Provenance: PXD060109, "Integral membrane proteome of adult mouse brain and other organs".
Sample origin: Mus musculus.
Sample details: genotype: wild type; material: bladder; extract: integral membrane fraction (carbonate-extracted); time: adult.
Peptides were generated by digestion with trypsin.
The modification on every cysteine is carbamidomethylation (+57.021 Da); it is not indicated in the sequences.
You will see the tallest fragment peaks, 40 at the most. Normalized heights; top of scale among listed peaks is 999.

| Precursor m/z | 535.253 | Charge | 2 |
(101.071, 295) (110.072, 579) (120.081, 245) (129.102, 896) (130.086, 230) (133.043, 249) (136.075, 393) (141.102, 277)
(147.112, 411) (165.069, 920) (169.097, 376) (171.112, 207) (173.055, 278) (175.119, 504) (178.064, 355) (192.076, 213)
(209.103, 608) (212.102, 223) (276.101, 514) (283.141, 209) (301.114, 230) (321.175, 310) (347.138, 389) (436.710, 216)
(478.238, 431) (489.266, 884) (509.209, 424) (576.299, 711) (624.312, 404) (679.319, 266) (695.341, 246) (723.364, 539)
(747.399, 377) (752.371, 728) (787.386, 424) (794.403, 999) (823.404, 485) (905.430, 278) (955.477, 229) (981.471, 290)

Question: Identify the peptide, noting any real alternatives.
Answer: M[+15.9949]QAFSPASSK - 99%

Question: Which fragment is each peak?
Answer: {"y(1)": 147.112, "y(3)": 321.175, "y(5)": 489.266, "y(6)": 576.299, "y(7)": 723.364, "y(8)": 794.403, "b(2)": 276.101, "b(3)": 347.138, "y(1)-H2O": 129.102, "y(1)-NH3": 130.086, "y(9)-NH3": 905.430, "b(2)-CH4SO": 212.102, "b(3)-CH4SO": 283.141, "imm Q": 101.071, "imm F": 120.081}

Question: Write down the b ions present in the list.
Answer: b2 and b3.

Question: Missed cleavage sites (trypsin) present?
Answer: Count: 0.